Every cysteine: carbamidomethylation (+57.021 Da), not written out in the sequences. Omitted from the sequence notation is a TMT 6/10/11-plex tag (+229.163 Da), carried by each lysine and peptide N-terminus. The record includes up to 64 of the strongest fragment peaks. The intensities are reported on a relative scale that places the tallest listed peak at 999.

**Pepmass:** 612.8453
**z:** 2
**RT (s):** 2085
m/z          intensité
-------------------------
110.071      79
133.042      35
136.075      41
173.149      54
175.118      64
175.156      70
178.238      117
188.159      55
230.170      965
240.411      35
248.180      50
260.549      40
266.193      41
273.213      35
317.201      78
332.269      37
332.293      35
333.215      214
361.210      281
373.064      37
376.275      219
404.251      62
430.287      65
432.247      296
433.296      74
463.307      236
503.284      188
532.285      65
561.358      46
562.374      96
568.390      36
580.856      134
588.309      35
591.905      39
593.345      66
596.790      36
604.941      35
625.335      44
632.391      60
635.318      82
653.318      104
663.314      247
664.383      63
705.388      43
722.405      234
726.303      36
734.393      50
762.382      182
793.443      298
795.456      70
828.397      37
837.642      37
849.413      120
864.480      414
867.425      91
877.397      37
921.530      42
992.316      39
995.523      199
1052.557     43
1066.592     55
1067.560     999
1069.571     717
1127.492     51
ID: MAACVSK (99%)
Modifications: only the fixed ones
Monoisotopic mass: 1223.6772 Da
Mass error: -0.9 ppm
Explained intensity: 49%
From protein: Serotransferrin (TF, A0ABI7XZV6)
Position in protein: 622-628
Taxon: Felis catus
Neutral mass: 1223.676 Da
Peptide ends: one end was not made by the enzyme
Order taken from the database: none
Identified fragments: Imm-C(cam) (133.042), tag ion (230.170), a1+ (333.215), b1+ (361.210), y1+ (376.275), a2+ (404.251), b2+ (432.247), y2+ (463.307), b3+ (503.284), y3+ (562.374), a4+ (635.318), b4+ (663.314), y4+ (722.405), b5+ (762.382), y5+ (793.443), b6+ (849.413), y6+ (864.480)

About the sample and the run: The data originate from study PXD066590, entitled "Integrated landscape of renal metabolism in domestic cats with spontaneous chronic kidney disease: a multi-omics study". The specimen is from Felis catus. The sample: material: kidney cortex. Protein digestion was performed with trypsin. Spectra were acquired on Orbitrap Fusion Lumos.